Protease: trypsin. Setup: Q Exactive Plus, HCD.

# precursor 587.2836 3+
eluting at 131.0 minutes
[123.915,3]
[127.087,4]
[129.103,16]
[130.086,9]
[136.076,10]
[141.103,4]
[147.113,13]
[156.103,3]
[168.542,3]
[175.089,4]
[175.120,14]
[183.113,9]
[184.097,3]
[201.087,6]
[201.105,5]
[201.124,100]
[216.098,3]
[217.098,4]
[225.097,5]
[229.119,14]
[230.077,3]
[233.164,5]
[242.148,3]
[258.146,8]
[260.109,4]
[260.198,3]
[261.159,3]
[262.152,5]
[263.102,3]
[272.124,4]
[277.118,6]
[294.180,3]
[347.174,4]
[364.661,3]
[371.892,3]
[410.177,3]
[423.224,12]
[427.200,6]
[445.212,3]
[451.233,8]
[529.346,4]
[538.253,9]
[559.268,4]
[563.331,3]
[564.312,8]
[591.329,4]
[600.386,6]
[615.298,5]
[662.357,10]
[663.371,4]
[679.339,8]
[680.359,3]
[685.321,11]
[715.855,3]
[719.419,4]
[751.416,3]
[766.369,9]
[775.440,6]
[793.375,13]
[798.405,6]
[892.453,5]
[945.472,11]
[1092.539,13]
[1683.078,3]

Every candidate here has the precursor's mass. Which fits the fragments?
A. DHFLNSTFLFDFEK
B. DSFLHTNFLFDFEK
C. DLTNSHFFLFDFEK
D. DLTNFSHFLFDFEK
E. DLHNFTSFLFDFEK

Pick C, DLTNSHFFLFDFEK.

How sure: high, 99%
Peak annotations: {"129.103": "y1-H2O", "130.086": "y1-NH3", "147.113": "y1", "201.124": "a2", "216.098": "internal TN", "225.097": "internal SH", "229.119": "b2", "233.164": "internal FL-CO", "258.146": "y2-H2O", "261.159": "internal FL", "263.102": "internal FD", "277.118": "internal FE", "423.224": "y3", "538.253": "y4", "615.298": "y9^2+", "685.321": "y5", "715.855": "y11^2+", "766.369": "y12^2+", "798.405": "y6", "945.472": "y7", "1092.539": "y8"}